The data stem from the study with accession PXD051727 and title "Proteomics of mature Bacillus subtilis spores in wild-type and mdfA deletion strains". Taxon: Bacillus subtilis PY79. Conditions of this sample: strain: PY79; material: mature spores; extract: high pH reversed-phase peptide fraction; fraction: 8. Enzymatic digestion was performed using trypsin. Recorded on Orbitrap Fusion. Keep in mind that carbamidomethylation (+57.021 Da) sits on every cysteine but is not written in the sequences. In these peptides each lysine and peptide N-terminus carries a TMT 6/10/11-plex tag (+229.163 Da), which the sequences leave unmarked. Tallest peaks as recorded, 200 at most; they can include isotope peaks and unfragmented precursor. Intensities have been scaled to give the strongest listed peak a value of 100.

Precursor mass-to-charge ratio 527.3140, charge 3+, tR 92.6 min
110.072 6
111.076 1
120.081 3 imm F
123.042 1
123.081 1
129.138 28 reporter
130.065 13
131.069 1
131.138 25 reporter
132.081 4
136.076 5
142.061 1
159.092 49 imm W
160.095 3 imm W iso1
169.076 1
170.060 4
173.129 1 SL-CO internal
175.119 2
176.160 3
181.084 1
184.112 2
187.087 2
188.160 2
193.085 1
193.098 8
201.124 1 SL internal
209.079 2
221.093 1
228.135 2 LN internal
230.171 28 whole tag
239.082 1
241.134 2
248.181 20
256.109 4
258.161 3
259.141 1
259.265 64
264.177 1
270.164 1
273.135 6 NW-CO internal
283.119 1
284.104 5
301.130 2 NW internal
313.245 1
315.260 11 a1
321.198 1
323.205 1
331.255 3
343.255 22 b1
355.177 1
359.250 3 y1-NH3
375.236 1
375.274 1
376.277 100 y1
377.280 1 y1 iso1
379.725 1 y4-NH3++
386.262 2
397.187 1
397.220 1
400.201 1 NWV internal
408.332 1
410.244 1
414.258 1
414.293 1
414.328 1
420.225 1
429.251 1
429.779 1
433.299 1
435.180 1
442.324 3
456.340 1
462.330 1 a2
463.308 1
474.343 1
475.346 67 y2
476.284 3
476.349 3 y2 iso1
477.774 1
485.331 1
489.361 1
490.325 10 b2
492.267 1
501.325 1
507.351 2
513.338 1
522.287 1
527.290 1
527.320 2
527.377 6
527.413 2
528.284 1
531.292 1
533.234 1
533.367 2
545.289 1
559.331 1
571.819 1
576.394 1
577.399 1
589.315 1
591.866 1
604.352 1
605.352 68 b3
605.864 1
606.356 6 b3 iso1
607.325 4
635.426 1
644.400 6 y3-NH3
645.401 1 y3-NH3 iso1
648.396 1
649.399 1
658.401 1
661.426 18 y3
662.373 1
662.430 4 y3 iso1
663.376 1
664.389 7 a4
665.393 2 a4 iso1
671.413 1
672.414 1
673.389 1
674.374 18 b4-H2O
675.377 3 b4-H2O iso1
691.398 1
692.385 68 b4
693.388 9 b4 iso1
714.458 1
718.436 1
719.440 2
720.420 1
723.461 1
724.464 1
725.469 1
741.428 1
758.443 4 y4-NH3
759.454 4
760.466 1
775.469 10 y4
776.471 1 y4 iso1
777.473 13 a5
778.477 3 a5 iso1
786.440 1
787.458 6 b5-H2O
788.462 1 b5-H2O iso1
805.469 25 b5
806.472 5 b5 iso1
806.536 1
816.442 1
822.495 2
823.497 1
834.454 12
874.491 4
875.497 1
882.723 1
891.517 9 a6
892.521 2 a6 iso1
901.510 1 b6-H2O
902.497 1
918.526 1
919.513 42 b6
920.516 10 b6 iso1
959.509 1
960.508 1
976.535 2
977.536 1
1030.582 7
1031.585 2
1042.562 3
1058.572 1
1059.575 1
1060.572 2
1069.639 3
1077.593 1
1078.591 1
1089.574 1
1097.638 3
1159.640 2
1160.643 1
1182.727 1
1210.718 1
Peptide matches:
1. IFDSLNWVK (0.99)
Modifications: only the fixed ones
Molecular formula: C70[13C]8H120N14[15N]2O18
Calculated monoisotopic mass: 1578.9176 Da
Precursor error: +1.7 ppm
Share of listed intensity explained: 71%
Backbone bonds with an ion: 8 of 8
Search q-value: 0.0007
Organism: Bacillus subtilis
Observed mass: 1578.920 Da
Residues whose order the peaks leave open: none